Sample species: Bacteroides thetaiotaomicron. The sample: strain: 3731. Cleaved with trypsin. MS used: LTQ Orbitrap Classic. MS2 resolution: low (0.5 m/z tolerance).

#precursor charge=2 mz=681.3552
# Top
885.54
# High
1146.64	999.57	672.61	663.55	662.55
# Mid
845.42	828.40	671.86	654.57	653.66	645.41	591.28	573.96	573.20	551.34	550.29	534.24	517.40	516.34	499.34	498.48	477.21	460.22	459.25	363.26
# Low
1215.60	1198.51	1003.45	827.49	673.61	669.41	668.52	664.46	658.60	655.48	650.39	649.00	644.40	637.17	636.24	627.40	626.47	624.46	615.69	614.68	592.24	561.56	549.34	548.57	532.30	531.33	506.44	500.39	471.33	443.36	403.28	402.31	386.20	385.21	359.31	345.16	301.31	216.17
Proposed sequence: NTFNPDGVGTVIK (confidence 0.99)
Modified residues: none
Chemical formula: C60H96N16O20
Precursor mass error: -2.1 ppm
Share of listed intensity explained: 55%
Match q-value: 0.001
Source protein: Bifunctional aspartate kinase/homoserine dehydrogenase I (thrA, A0A943E0Z9)
Interpreted peaks: 885.54 -> y9, 999.57 -> y10, 672.61 -> precursor-H2O²⁺, 1146.64 -> y11, 477.21 -> b4, 517.40 -> y5, 499.34 -> y5-H2O, 573.96 -> y11²⁺, 363.26 -> b3, 459.25 -> b4-H2O, 828.40 -> b8-NH3, 845.42 -> b8, 216.17 -> b2, 345.16 -> b3-H2O, 827.49 -> b8-H2O, 1003.45 -> b10, 1215.60 -> b12, 1198.51 -> b12-NH3, 359.31 -> y3, 624.46 -> y12²⁺